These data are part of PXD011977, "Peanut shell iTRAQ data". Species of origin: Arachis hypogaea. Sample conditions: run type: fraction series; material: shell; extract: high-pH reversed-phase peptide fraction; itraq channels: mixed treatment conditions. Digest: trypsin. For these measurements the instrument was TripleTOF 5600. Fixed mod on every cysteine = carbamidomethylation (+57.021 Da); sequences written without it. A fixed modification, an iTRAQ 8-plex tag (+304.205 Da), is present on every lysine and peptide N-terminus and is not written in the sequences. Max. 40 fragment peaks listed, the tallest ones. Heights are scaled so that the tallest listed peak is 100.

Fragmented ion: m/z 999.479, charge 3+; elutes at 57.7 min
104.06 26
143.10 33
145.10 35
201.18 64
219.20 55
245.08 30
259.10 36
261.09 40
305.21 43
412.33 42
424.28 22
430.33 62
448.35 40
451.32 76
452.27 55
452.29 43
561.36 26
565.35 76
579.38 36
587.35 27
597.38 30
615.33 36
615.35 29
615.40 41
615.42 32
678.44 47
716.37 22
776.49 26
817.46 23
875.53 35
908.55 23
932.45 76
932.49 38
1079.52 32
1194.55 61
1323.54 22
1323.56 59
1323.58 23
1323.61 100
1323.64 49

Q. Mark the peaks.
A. y1 451.32, y2 565.35, y3 678.44, y5 908.55, b1 452.27, b2 615.35, b3 716.37, b5 932.45, b6 1079.52, b7 1194.55, b8 1323.61, a1 424.28, a2 587.35, imm M 104.06

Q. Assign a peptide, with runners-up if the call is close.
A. FYTTDFDEMEMLFNTEINK
Match probability: 99%

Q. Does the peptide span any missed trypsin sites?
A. Missed sites: 0.

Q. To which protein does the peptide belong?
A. magnesium-protoporphyrin IX monomethyl ester (oxidative) cyclase (Ahy_A06g028816, A0A445CRY0), residues 72 to 90; number of other genes with the same peptide: 1.

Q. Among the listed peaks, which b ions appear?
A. b1, b2, b3, b5, b6, b7 and b8.